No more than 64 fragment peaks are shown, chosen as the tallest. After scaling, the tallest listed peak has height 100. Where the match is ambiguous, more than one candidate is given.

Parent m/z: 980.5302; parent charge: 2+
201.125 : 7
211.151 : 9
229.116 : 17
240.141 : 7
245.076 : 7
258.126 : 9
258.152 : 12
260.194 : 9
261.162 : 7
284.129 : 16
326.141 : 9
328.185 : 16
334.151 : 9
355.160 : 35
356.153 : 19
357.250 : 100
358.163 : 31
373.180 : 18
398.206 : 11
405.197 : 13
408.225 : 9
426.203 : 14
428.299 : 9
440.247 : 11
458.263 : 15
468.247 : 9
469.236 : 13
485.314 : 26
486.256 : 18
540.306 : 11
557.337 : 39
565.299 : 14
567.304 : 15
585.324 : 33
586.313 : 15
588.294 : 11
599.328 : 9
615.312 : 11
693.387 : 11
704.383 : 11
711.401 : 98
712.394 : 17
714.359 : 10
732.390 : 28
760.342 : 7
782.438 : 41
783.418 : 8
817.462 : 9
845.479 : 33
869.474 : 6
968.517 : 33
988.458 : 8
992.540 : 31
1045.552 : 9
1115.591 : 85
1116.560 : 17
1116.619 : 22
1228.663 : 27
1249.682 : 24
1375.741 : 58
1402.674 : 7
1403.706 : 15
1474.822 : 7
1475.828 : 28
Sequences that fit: {"KEDLVFIFWAPEGAPLK": "99%"}
Modifications: none; Elemental formula: C96H142N20O24; Calculated monoisotopic mass: 1959.0506 Da; Error: -2.4 ppm; Explained intensity: 65%; Backbone bonds with an ion: 10 of 16; Stretches of unproven order: K1-L4, P11-E12, G13-A14, L16-K17
Explained peaks:
ion	m/z
y3	357.250
y7	711.401
y10	1115.591
y12	1375.741
y8	782.438
b3-H2O	355.160
b7	845.479
y9	968.517
b5	585.324
int(EDL)	358.163
b8	992.540
b6	732.390
y11	1228.663
y5	485.314
b10	1249.682
b4	486.256
int(DLV)	328.185
a4	458.263
b5-H2O	567.304
int(PEGAPL)	565.299
b4-NH3	469.236
y7-H2O	693.387
int(WA)	258.126
y2	260.194
int(FIF)	408.225
b4-H2O	468.247
int(ED)	245.076
y13	1474.822

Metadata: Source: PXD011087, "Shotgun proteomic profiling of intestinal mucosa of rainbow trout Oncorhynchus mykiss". Derived from Oncorhynchus mykiss. Sample details: material: posterior intestinal mucosa; treatment: mock exposure (sterile tryptic soya broth); time: 3 days post exposure; extract: FASP tryptic digest. Peptides were generated by digestion with trypsin. The mass spectrometer was TripleTOF 5600.